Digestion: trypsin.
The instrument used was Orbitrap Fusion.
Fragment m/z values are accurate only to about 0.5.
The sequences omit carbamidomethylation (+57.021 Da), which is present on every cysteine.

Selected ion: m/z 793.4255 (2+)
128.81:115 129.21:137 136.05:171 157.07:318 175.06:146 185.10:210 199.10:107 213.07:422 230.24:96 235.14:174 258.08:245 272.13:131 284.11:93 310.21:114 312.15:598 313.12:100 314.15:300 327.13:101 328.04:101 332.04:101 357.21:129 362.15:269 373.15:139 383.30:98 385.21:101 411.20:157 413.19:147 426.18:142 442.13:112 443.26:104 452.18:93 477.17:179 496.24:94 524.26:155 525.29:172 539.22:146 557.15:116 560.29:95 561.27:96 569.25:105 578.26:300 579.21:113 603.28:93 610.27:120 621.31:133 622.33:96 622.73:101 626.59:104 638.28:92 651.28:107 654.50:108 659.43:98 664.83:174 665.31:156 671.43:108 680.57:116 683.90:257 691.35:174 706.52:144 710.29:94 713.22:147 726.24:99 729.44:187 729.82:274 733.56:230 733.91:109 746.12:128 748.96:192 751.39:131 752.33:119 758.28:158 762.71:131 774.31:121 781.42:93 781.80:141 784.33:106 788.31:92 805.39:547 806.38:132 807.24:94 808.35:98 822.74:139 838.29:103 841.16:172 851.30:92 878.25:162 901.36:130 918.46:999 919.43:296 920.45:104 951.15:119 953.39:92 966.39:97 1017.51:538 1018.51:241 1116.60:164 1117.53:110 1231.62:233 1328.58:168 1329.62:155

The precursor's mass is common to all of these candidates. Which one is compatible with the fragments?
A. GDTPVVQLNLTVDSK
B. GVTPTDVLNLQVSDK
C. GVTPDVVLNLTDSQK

Answer: C (GVTPDVVLNLTDSQK). In terms of matched b and y ions, the counts are 3 for A, 5 for B and 15 for C.

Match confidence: 0.99
Ions assigned:
  157.07 b2+
  258.08 b3+
  327.13 a4+
  362.15 y3+
  452.18 b5-H2O+
  477.17 y4+
  560.29 y5-H2O+
  561.27 y5-NH3+
  569.25 b6+
  578.26 y5+
  579.21 y5+ M+1
  664.83 y12++
  691.35 y6+
  781.42 b8+
  784.33 p-H2O++
  788.31 y7-NH3+
  805.39 y7+
  806.38 y7+ M+1
  918.46 y8+
  919.43 y8+ M+1
  1017.51 y9+
  1018.51 y9+ M+1
  1116.60 y10+
  1117.53 y10+ M+1
  1231.62 y11+
  1328.58 y12+
  1329.62 y12+ M+1